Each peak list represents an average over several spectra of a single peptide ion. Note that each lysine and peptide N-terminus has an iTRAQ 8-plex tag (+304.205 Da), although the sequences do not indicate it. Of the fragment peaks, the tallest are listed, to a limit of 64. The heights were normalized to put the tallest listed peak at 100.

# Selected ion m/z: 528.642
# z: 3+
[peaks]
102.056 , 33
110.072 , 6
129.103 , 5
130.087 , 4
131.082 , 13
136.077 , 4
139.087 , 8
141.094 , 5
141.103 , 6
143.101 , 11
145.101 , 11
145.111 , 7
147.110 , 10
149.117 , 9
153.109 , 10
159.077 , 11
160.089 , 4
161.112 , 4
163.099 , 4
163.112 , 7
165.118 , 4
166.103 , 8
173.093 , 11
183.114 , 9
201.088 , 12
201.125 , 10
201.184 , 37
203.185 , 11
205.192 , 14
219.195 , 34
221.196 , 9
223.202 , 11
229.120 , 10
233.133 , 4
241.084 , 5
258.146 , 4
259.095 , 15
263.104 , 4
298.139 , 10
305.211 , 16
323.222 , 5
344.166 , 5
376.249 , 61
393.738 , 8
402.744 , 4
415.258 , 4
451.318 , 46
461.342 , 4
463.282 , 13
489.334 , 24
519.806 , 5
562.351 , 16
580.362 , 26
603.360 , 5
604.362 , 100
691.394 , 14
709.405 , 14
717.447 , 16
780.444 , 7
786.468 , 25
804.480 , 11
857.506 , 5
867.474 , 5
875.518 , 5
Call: ALDLSAEEK
Confidence: 99%
Next best: none close
Modifications: only the fixed ones
Calculated monoisotopic mass: 1582.9028 Da
Intensity explained: 62%
Bond coverage: 8 of 8
Source protein: Ribosome-binding ATPase YchF (ychF, P0ABU2)
Organism: Escherichia coli
Residues whose order the peaks leave open: none
Fragment ions:
102.056  Imm-E
131.082  int. SA-CO
159.077  int. SA
173.093  int. AE-CO
183.114  int. LS-H2O
201.088  int. AE
201.125  int. LS
229.120  int. LD
241.084  int. EE-H2O
259.095  int. EE
305.211  tag ion
376.249  b1
451.318  y1
461.342  a2
489.334  b2
562.351  y2-H2O
580.362  y2
604.362  b3
691.394  y3-H2O
709.405  y3
717.447  b4
780.444  y4
786.468  b5-H2O
804.480  b5
857.506  b6-H2O
867.474  y5
875.518  b6

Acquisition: In terms of species, the sample is from Escherichia coli. Peptide fragmentation: HCD.